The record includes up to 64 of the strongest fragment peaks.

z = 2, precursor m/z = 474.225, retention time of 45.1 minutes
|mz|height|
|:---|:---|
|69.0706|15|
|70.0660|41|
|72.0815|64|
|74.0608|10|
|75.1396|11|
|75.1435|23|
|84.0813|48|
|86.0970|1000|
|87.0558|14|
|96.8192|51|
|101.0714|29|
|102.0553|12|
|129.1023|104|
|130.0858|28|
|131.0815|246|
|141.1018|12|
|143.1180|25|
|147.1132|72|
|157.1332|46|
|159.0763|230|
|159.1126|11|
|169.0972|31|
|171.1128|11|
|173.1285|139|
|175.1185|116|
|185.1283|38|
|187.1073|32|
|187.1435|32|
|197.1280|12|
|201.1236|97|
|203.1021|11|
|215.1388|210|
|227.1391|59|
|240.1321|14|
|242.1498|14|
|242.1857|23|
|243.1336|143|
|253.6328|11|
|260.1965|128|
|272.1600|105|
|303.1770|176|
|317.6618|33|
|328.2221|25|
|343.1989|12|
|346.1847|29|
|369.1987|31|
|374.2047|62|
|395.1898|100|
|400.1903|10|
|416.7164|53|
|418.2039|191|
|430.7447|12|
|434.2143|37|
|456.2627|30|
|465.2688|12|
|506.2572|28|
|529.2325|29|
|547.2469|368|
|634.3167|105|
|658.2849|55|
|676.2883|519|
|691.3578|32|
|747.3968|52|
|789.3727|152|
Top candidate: SAIEEN(deam)GAR
Probability correct: 99%
Elemental formula: C37H62N12O17
Share of listed intensity explained: 67%
Bond coverage: 6 of 8
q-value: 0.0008
Neutral mass: 946.435 Da
Residues the ladder does not order: S1-A2, G7-A8
Annotated peaks:
86.10	L/I immonium
102.06	E immonium
131.08	a2
157.13	internal AI-CO
159.08	b2
175.12	y1
185.13	internal AI
215.14	internal IE-CO
243.13	internal IE
272.16	b3
303.18	y3
395.19	y7²⁺
400.19	y4-H2O
418.20	y4
529.23	y5-H2O
547.25	y5
676.29	y6
789.37	y7

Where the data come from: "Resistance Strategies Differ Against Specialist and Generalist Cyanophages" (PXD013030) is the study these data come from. Experimental condition: organism: Synechococcus; treatment: cyanophage infection. The protein sample was treated with trypsin for digestion. Mass spectrometer Q Exactive, fragmentation HCD.